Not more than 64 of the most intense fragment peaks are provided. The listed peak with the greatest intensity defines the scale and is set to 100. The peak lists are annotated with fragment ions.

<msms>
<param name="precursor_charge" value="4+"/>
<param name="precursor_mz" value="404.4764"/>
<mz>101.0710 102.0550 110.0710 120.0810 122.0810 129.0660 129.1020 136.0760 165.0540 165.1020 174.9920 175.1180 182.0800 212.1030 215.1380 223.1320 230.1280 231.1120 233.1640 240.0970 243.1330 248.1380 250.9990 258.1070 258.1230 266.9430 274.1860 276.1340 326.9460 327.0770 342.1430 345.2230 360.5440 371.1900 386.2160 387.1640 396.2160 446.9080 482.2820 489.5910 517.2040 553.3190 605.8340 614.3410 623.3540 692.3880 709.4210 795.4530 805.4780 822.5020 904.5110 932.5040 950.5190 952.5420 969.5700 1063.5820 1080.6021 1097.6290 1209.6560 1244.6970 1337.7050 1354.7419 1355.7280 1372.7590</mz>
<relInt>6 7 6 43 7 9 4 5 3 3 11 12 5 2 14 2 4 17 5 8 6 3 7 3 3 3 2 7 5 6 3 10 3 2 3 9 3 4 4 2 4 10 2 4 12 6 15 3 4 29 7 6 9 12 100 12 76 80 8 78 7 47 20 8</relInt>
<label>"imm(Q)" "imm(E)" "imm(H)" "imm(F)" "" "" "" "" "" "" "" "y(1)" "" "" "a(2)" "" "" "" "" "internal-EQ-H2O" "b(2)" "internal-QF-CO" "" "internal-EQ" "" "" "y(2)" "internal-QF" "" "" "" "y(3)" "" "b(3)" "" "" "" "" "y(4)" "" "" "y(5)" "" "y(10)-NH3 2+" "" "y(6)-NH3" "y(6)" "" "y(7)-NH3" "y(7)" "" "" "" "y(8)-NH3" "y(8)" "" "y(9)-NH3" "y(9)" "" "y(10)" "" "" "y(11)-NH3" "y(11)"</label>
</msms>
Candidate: LEQFQFIRAHAVR
Probability: 99%
PTMs: none | Elemental formula: C74H115N23O18 | Calculated mass: 1613.8790 Da | Protein match: Heparan sulfate 2-O-sulfotransferase 1 (HS2ST1, Q7LGA3) | Residues: 321-333 | Neutral mass: 1613.876 Da

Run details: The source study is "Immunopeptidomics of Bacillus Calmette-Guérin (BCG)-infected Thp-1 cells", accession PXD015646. Sample details: organism: Homo sapiens infected with Mycobacterium bovis BCG; strain: THP-1; material: macrophage-like cells (PMA-differentiated); treatment: infection with BCG-GFP; extract: HLA class I-bound peptides (W6/32 immunoprecipitation); fraction: pooled odd HPLC fractions. Sample preparation did not include digestion with a protease. Spectra from Orbitrap Fusion Lumos.